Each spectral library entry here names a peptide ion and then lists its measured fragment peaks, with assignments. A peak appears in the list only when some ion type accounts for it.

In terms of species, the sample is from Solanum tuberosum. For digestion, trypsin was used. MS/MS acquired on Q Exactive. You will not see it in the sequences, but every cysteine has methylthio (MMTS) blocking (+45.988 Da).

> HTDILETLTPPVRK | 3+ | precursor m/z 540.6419
mz 102.056; int 19; id immonium E
mz 110.073; int 45; id immonium H
mz 147.111; int 22; id y(1)
mz 239.115; int 11; id b(2)
mz 354.146; int 9; id b(3)
mz 499.335; int 37; id y(4)
mz 580.306; int 22; id b(5)
mz 596.388; int 100; id y(5)
mz 697.428; int 33; id y(6)
mz 709.350; int 26; id b(6)
mz 792.390; int 33; id b(7)-H2O
mz 810.410; int 22; id b(7)
Match probability: 99%

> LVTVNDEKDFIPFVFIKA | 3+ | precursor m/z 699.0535
mz 120.082; int 50; id immonium F
mz 185.164; int 100; id a(2)
mz 201.122; int 28; id y(2)-NH3
mz 213.158; int 38; id b(2)
mz 217.133; int 22; id internal-PF-CO
mz 218.151; int 36; id y(2)
mz 245.127; int 34; id internal-PF
mz 247.146; int 8; id internal-FV
mz 296.194; int 10; id b(3)-H2O
mz 314.204; int 13; id b(3)
mz 331.229; int 9; id y(3)
mz 344.196; int 36; id internal-PFV
mz 411.250; int 10; id y(7)++
mz 478.304; int 13; id y(4)
mz 491.266; int 33; id internal-PFVF
mz 577.369; int 10; id y(5)
mz 604.347; int 15; id internal-PFVFI
mz 821.493; int 27; id y(7)
mz 1014.511; int 8; id b(9)
mz 1161.580; int 8; id b(10)
Match probability: 99%

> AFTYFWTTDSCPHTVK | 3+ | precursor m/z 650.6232
mz 110.072; int 13; id immonium H
mz 120.082; int 100; id immonium F
mz 136.077; int 21; id immonium Y
mz 147.111; int 15; id y(1)
mz 159.094; int 33; id immonium W
mz 191.119; int 56; id a(2)
mz 201.100; int 11; id b(2)-H2O
mz 219.113; int 24; id b(2)
mz 235.121; int 9; id internal-PH
mz 237.124; int 32; id internal-TY-CO
mz 265.119; int 21; id internal-TY
mz 302.145; int 11; id b(3)-H2O
mz 306.161; int 11; id internal-FW-CO
mz 320.162; int 8; id b(3)
mz 334.154; int 9; id internal-FW
mz 347.228; int 7; id y(3)
mz 394.174; int 5; id internal-FTY-H2O
mz 412.186; int 7; id internal-FTY
mz 581.342; int 19; id y(5)
mz 817.369; int 10; id y(7)
mz 932.396; int 9; id y(8)
mz 1033.447; int 12; id y(9)
mz 1134.492; int 13; id y(10)
Match probability: 99%

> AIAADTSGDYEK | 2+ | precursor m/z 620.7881
mz 129.102; int 21; id y(1)-H2O
mz 130.086; int 16; id y(1)-NH3
mz 136.075; int 11; id immonium Y
mz 143.083; int 9; id internal-AA
mz 147.114; int 27; id y(1)
mz 157.134; int 100; id a(2)
mz 185.129; int 55; id b(2)
mz 256.166; int 22; id b(3)
mz 276.157; int 5; id y(2)
mz 439.219; int 14; id y(3)
mz 611.271; int 10; id y(5)
mz 698.293; int 10; id y(6)
mz 799.345; int 17; id y(7)
mz 914.374; int 17; id y(8)
mz 985.411; int 15; id y(9)
mz 1056.449; int 28; id y(10)
Match probability: 99%

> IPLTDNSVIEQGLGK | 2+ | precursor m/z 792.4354
mz 129.101; int 37; id y(1)-H2O
mz 183.150; int 100; id a(2)
mz 204.135; int 45; id y(2)
mz 211.145; int 91; id b(2)
mz 215.138; int 12; id internal-LT
mz 243.135; int 18; id internal-IE
mz 324.228; int 9; id b(3)
mz 374.240; int 32; id y(4)
mz 427.219; int 23; id internal-PLTD
mz 485.275; int 14; id y(5)-NH3
mz 502.300; int 21; id y(5)
mz 541.259; int 7; id internal-PLTDN
mz 613.333; int 8; id y(6)-H2O
mz 631.340; int 32; id y(6)
mz 726.886; int 9; id y(14)-H2O++
mz 727.379; int 14; id y(14)-NH3++
mz 735.893; int 31; id y(14)++
mz 744.425; int 34; id y(7)
mz 822.432; int 8; id b(8)-H2O
mz 840.446; int 11; id b(8)
mz 843.497; int 14; id y(8)
mz 930.525; int 15; id y(9)
mz 1044.568; int 17; id y(10)
mz 1159.594; int 18; id y(11)
mz 1242.626; int 7; id y(12)-H2O
mz 1260.643; int 40; id y(12)
mz 1373.728; int 17; id y(13)
Match probability: 99%

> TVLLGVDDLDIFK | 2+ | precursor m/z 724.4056
mz 120.082; int 35; id immonium F
mz 129.102; int 43; id y(1)-H2O
mz 147.111; int 20; id y(1)
mz 173.129; int 86; id a(2)
mz 201.124; int 100; id b(2)
mz 213.158; int 30; id internal-VL
mz 294.181; int 12; id y(2)
mz 296.194; int 8; id b(3)-H2O
mz 314.207; int 33; id b(3)
mz 342.201; int 9; id internal-LDI
mz 407.266; int 11; id y(3)
mz 459.174; int 9; id internal-DDLD
mz 522.293; int 7; id y(4)
mz 865.431; int 8; id y(7)
mz 1021.521; int 21; id y(9)
mz 1134.604; int 9; id y(10)
Match probability: 99%